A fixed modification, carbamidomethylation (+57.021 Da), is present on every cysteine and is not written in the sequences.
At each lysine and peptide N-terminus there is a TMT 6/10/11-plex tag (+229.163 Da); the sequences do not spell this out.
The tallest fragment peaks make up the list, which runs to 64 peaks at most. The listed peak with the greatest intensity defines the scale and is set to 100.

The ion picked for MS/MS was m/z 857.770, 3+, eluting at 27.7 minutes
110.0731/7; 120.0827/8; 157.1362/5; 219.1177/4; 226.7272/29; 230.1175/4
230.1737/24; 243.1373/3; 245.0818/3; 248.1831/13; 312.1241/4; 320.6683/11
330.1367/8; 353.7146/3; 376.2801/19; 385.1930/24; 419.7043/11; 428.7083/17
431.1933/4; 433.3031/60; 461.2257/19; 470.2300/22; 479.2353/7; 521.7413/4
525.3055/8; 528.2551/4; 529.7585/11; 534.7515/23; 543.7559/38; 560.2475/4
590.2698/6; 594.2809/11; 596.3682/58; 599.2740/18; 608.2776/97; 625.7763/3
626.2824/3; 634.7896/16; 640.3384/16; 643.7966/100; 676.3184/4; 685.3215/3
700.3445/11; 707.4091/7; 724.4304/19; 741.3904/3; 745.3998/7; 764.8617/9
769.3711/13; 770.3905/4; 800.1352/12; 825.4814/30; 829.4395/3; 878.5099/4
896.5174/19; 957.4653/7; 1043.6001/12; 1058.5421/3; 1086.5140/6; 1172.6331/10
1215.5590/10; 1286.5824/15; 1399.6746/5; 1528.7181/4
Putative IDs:
#1 ASHDESTEEAIEFATQYGK | 99%
Formula: C106[13C]8H173N25[15N]2O40 | Theoretical neutral mass: 2570.2542 Da | Intensity explained: 83% | Order not fixed by the main ion series: A1-H3
Explained peaks: 643.7966 b10++, 608.2776 b9++, 433.3031 y2+, 596.3682 y3+, 543.7559 b8++, 825.4814 y5+, 230.1737 intact tag, 385.1930 b5++, 534.7515 b8-H2O++, 470.2300 b7-H2O++, 376.2801 y1+, 724.4304 y4+, 896.5174 y6+, 599.2740 b9-H2O++, 428.7083 b6++, 640.3384 b4+, 634.7896 b10-H2O++, 1286.5824 b10+, 769.3711 b5+, 1043.6001 y7+, 320.6683 b4++, 700.3445 b11++, 419.7043 b6-H2O++, 1215.5590 b9+, 1172.6331 y8+, 764.8617 b12++, 525.3055 b3+, 330.1367 internal EEA, 120.0827 imm. F, 479.2353 b7++, 110.0731 imm. H, 957.4653 b7+, 707.4091 y4-NH3+, 1086.5140 b8+, 1399.6746 b11+, 230.1175 internal TQ, 312.1241 internal EEA-H2O, 1528.7181 b12+, 219.1177 internal FA, 878.5099 y6-H2O+, 741.3904 a5+, 245.0818 internal DE, 243.1373 internal IE

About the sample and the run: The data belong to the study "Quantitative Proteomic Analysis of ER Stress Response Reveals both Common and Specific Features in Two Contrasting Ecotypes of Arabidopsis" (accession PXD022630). Source organism: Arabidopsis thaliana. Recorded for this sample: material: whole seedlings. For digestion, trypsin was used. Instrument: Q Exactive; fragmentation: HCD.